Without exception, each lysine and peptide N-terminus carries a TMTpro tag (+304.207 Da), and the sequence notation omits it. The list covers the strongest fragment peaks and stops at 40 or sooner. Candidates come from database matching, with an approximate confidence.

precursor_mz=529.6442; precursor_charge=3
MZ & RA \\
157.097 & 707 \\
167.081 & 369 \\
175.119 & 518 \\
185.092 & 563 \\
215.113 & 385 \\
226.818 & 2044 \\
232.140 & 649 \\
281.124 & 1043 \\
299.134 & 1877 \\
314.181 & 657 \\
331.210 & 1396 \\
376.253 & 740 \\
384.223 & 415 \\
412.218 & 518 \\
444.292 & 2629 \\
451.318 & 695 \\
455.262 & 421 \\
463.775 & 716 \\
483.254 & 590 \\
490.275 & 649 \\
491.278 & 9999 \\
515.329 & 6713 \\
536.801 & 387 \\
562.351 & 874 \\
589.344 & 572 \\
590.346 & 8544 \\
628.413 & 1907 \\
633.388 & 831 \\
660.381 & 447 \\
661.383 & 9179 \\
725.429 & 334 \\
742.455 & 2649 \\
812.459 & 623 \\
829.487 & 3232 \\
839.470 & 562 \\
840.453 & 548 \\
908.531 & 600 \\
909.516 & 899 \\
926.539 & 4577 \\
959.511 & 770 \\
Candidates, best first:
1) ADVAPSNLAIVGR | very high
Modifications: only the fixed ones | Molecular formula: C63[13C]7H120N18[15N]2O21 | Precursor mass error: -0.3 ppm | Matched intensity: 91% | Bond coverage: 12 of 12 | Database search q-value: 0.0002 | Order taken from the database: none
Marked peaks: int. VG = 157.097; int. PS-H2O = 167.081; y1 = 175.119; int. PS = 185.092; y2-NH3 = 215.113; y2 = 232.140; int. PSN-H2O = 281.124; int. PSN = 299.134; y3-NH3 = 314.181; y3 = 331.210; b1 = 376.253; int. PSNL = 412.218; y4 = 444.292; y9-NH3^2 = 455.262; y9^2 = 463.775; int. PSNLA = 483.254; b2 = 491.278; y5 = 515.329; a3 = 562.351; b3 = 590.346; y6 = 628.413; a4 = 633.388; b4 = 661.383; y7-NH3 = 725.429; y7 = 742.455; y8-NH3 = 812.459; y8 = 829.487; y9-H2O = 908.531; y9-NH3 = 909.516; y9 = 926.539; b7 = 959.511

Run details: The sample was digested using trypsin. Note that the instrument was Orbitrap Fusion Lumos.